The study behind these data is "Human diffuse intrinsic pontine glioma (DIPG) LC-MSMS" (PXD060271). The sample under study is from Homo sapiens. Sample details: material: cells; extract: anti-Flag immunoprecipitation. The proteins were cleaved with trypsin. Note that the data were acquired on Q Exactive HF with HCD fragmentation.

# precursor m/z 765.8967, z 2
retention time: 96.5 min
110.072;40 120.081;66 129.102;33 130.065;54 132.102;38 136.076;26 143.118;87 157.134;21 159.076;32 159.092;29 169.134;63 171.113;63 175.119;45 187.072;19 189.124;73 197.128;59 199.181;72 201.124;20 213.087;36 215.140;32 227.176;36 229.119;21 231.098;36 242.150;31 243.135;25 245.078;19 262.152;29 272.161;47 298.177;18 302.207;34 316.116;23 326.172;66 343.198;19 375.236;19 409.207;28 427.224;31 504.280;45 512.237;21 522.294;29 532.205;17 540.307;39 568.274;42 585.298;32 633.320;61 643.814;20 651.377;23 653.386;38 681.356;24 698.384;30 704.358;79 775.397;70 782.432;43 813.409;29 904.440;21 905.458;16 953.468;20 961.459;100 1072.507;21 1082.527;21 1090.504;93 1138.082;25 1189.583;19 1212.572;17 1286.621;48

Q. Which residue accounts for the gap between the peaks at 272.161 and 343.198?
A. The residue mass of alanine (A) is 71.037, which matches the gap of 71.037.

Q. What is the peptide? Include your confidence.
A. SALANQIDWTEIGL
Match probability: 0.99

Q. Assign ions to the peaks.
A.
  132.102 y1
  189.124 y2
  302.207 y3
  159.076 b2
  272.161 b3
  343.198 b4
  585.298 b6
  698.384 b7
  813.409 b8
  171.113 y2-H2O
  568.274 b6-NH3
  681.356 b7-NH3
  1082.527 b10-H2O
  159.092 immonium W

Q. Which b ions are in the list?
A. b2, b3, b4, b6, b7 and b8.